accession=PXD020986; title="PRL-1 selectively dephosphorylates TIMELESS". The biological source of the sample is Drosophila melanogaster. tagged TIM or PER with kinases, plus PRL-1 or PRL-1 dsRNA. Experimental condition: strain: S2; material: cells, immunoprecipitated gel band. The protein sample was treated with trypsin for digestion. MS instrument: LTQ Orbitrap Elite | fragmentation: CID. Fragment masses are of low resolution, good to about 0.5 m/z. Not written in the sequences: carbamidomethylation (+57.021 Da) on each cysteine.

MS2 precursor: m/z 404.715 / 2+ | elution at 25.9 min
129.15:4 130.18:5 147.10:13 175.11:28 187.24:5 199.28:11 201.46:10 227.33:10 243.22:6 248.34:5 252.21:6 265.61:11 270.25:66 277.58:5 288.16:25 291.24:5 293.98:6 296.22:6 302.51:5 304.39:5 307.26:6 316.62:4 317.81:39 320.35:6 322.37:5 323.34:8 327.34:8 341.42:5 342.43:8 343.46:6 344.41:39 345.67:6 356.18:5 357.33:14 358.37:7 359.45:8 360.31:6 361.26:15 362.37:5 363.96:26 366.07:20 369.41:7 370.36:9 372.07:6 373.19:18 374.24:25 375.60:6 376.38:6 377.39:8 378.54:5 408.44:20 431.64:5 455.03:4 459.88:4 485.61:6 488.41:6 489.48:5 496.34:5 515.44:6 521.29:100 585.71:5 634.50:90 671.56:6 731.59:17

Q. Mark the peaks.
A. 521.29 -> y4, 634.50 -> y5, 317.81 -> y5 2+, 361.26 -> y6 2+, 175.11 -> b2, 288.16 -> b3, 515.44 -> b5, 129.15 -> y1-H2O, 130.18 -> y1-NH3, 270.25 -> b3-H2O, 147.10 -> y1 or a2

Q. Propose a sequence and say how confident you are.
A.
#1 SSLINM(+15.99)K, probability 0.99